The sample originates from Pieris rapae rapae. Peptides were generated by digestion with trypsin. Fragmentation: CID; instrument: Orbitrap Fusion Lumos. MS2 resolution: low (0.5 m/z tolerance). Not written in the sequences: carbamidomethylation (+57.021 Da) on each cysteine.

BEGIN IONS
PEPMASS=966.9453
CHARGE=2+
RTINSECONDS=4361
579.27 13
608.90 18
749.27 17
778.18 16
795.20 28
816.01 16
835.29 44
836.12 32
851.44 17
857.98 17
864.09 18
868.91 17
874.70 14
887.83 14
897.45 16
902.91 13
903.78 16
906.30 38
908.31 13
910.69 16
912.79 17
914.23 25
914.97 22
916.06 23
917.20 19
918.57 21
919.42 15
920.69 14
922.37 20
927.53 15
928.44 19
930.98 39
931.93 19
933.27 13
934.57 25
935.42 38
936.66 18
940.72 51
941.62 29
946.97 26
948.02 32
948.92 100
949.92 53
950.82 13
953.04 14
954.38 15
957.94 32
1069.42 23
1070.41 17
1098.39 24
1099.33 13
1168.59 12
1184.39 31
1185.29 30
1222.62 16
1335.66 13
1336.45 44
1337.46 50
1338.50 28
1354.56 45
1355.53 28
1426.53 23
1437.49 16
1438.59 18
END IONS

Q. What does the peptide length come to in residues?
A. 18 residues in total.

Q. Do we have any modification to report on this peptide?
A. Nope.

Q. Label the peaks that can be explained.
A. 579.27: b5+; 749.27: b7+; 778.18: y7+; 835.29: y8+; 851.44: y16++; 906.30: y9+; 957.94: precursor-H2O++; 1069.42: y10+; 1070.41: y10+ iso1; 1098.39: b10+; 1099.33: b10+ iso1; 1184.39: y11+; 1354.56: y13+; 1355.53: y13+ iso1

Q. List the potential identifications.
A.
1. ACIYAGLDYAGSNAEVMK - 99%